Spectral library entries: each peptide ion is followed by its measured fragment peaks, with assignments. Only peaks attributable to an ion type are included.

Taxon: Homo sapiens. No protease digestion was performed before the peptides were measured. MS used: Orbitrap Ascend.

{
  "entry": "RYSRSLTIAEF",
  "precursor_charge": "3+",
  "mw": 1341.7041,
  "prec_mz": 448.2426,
  "moz": [1177.632,1169.594,1160.614,1149.637,1048.590,1020.594,977.554,949.558,864.468,847.445,836.473,580.318,516.284,424.228,423.733,415.220,277.118,201.087,173.092,166.086,136.076,120.081],
  "RelativeIntensity": [100,3,5,61,56,28,21,19,10,3,5,1,1,1,1,1,7,1,10,21,1,33],
  "assignment": ["b10","y10-NH3","b10-NH3","a10","b9","a9","b8","a8","b7","b7-NH3","a7","b10-H2O²⁺","b9-NH3²⁺","b7-NH3²⁺","b7-H2O²⁺","int TIAE","y2-H2O","int AE","int AE-CO","y1","Imm-Y","Imm-F"]
}
Posterior probability: 99%

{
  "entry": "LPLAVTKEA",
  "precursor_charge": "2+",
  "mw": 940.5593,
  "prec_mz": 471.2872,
  "moz": [828.484,731.430,723.479,618.346,610.395,600.338,547.309,529.299,494.334,482.299,458.263,448.240,405.739,400.257,395.265,385.245,381.251,367.269,359.191,347.193,329.219,324.229,282.181,230.150,211.144,201.087,183.149],
  "RelativeIntensity": [100,32,2,42,3,2,16,6,2,3,4,12,2,2,4,2,6,2,2,10,3,2,7,12,19,11,38],
  "assignment": ["y8","y7","b7","y6","int PLAVTK","y6-H2O","y5","y5-H2O","b5","int PLAVT","int VTKE","y4","y8-H2O²⁺","int AVTK","b4","int LAVT","int PLAV","a4","int TKE","y3","int VTK","b3","int PLA","int TK","b2","y2-H2O","a2"]
}
Posterior probability: 99%

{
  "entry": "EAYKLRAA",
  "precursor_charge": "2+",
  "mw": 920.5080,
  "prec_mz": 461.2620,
  "moz": [792.472,721.434,558.373,430.277,416.742,317.193,279.690,183.077,173.092,161.092,136.076],
  "RelativeIntensity": [28,100,63,67,31,21,12,7,20,8,52],
  "assignment": ["y7","y6","y5","y4","b7²⁺","y3","y5²⁺","b2-H2O","a2","y2","Imm-Y"]
}
Posterior probability: 99%